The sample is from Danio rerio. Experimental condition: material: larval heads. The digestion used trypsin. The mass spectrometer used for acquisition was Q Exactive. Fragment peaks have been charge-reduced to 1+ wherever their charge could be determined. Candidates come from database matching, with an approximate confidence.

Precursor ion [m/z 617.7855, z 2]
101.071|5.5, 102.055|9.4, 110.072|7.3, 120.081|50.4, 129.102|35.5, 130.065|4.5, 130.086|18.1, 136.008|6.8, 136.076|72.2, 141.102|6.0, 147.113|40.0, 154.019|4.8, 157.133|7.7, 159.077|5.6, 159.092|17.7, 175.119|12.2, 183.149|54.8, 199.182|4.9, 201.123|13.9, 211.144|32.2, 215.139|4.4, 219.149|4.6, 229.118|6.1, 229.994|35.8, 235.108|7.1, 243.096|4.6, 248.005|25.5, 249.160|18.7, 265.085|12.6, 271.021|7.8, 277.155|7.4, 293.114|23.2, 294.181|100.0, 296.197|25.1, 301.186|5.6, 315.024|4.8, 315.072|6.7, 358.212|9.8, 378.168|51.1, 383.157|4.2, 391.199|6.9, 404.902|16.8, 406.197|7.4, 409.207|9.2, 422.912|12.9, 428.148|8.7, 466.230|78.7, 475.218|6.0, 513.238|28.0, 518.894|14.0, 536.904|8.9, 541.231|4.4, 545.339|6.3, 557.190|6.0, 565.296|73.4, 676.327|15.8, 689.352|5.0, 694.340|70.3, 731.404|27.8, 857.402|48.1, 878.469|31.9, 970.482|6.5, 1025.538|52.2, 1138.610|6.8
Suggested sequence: IC[Trioxidation]LYEVGDFK
Reliability: fairly high
Modifications: trioxidation on C2
Chemical formula: C55H83N11O19S
Calculated mass: 1233.5587 Da
Explained intensity: 61%
Backbone bonds with an ion: 8 of 9
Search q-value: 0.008
From protein: Crystallin, beta B1,-like 2 (crybb1l2, A7E2K5)
Protein positions: 124-133
Taxon: Danio rerio
Neutral mass: 1233.556 Da
Residues the ladder does not order: I1-C2
Annotation: 102.055 E immonium | 120.081 F immonium | 129.102 y1-H2O | 130.086 y1-NH3 | 136.076 Y immonium | 147.113 y1 | 201.123 int(EV-CO) | 229.118 int(EV) | 265.085 b2 | 277.155 y2-NH3 | 293.114 int(YE) | 294.181 y2 | 378.168 b3 | 391.199 y3-H2O | 406.197 int(LYE) | 409.207 y3 | 428.148 int(C[Trioxidation]LY) | 466.230 y4 | 513.238 a4 | 541.231 b4 | 557.190 int(C[Trioxidation]LYE) | 565.296 y5 | 676.327 y6-H2O | 694.340 y6 | 857.402 y7 | 970.482 y8